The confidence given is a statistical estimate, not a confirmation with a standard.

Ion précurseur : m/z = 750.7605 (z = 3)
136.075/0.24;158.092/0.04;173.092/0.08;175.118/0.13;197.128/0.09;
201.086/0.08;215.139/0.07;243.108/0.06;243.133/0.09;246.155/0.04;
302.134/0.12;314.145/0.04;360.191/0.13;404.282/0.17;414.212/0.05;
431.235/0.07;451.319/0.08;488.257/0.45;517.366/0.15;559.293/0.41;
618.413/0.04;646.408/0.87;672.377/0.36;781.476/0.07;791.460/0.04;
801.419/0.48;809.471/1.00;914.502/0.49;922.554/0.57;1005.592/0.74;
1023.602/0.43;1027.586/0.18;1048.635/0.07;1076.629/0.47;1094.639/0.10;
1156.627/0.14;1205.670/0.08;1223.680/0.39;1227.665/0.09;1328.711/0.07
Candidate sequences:
- (+304.21)-VLEYLTAEILELAGNAAR (prob. 99%)
Modifications: a TMTpro tag on the N-terminus; Chemical formula: C95[13C]7H169N23[15N]2O31; Theoretical neutral mass: 2249.2592 Da; Share of listed intensity explained: 97%; Bond coverage: 16 of 17; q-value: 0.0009; Neutral mass: 2249.260 Da; Residues whose order the peaks leave open: N15-A16
Annotation: Imm-Y = 136.075, y1-NH3 = 158.092, int. TA = 173.092, y1 = 175.118, int. LT-H2O = 197.128, int. AE = 201.086, int. LT = 215.139, int. AGN = 243.108, int. LE = 243.133, y2 = 246.155, int. TAE = 302.134, int. AGNA = 314.145, b1 = 404.282, y4-NH3 = 414.212, y4 = 431.235, y5 = 488.257, b2 = 517.366, y6 = 559.293, a3 = 618.413, b3 = 646.408, y7 = 672.377, a4 = 781.476, b4-H2O = 791.460, y8 = 801.419, b4 = 809.471, y9 = 914.502, b5 = 922.554, b6-H2O = 1005.592, b6 = 1023.602, y10 = 1027.586, b7-H2O = 1076.629, b7 = 1094.639, y11 = 1156.627, b8-H2O = 1205.670, b8 = 1223.680, y12 = 1227.665, y13 = 1328.711

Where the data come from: The sample was taken from Mus musculus. Recorded for this sample: material: chondrocytes; extract: total protein (unenriched); fraction: 01. Proteolysis was carried out with trypsin. The mass spectrometer used for acquisition was Orbitrap Fusion Lumos.